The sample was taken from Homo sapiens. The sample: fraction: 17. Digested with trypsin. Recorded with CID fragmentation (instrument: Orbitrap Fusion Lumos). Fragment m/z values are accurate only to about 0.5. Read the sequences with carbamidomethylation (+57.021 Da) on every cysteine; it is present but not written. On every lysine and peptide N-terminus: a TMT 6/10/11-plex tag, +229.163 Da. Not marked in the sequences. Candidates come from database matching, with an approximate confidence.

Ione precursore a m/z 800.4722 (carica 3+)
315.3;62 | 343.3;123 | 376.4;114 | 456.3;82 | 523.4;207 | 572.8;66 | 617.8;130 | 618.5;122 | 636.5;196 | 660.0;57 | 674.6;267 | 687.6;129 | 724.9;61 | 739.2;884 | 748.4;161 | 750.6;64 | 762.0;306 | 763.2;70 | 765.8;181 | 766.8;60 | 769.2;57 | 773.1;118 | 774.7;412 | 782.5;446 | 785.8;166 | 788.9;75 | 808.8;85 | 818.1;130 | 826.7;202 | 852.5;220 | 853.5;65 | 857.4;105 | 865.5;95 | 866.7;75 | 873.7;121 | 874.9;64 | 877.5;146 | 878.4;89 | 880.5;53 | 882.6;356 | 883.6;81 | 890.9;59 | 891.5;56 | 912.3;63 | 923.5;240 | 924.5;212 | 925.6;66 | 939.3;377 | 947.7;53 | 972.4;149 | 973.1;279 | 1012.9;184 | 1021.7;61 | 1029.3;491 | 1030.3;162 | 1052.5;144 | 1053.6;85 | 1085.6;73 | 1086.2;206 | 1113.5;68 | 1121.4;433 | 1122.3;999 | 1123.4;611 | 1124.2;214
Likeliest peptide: LIYEEKLEASELFK (near certain, 99%)
Modified residues: only the fixed ones
Molecular formula: C104[13C]12H186N19[15N]3O31
Error: -0.8 ppm
Intensity explained: 48%
Cleavages seen: 10 of 13
Source protein: Unconventional myosin-Ib (MYO1B, O43795)
Measured neutral mass: 2398.395 Da
Order not shown by the fragments: Y3-E4, K6-L7, S10-E11
Peak assignments: 315.3 = a1 | 343.3 = b1 | 376.4 = y1 | 456.3 = b2 | 523.4 = y2 | 636.5 = y3 | 674.6 = b7++ | 739.2 = b8++ | 748.4 = b4 | 762.0 = y9++ | 774.7 = b9++ | 826.7 = y10++ | 852.5 = y5 | 853.5 = y5 13C | 873.7 = b11-H2O++ | 877.5 = b5 | 878.4 = b5 13C | 882.6 = b11++ | 923.5 = y6 | 939.3 = b12++ | 972.4 = y12++ | 1012.9 = b13++ | 1029.3 = y13++ | 1052.5 = y7 | 1053.6 = y7 13C